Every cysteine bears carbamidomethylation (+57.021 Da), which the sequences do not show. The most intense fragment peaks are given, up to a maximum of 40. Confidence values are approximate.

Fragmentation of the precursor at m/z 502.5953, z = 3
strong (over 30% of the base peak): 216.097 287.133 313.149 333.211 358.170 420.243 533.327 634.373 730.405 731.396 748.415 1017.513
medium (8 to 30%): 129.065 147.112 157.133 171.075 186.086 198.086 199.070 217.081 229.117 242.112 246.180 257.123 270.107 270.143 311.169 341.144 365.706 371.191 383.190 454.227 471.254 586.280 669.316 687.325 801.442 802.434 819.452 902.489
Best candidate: TNAALDTANTISSVK
Posterior probability: 99%
Chemical formula: C62H108N18O25; Theoretical neutral mass: 1504.7733 Da; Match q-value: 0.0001
Annotation:
y1+: 147.112
int. NA: 186.086
b2-H2O+: 198.086
b2-NH3+: 199.070
b2+: 216.097
int. DT: 217.081
int. LD: 229.117
y2+: 246.180
int. NAA: 257.123
b3-NH3+: 270.107
b3+: 287.133
y3+: 333.211
b4-NH3+: 341.144
b4+: 358.170
y7-H2O++: 365.706
int. AALD: 371.191
y4+: 420.243
b5-NH3+: 454.227
b5+: 471.254
y5+: 533.327
b6+: 586.280
y6+: 634.373
b7-H2O+: 669.316
b7+: 687.325
y7-H2O+: 730.405
y7-NH3+: 731.396
y7+: 748.415
y8-H2O+: 801.442
y8+: 819.452
y9-H2O+: 902.489
y10-H2O+: 1017.513

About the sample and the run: The sample was digested using trypsin. Instrument used: Orbitrap Fusion Lumos. Fragmentation used: HCD.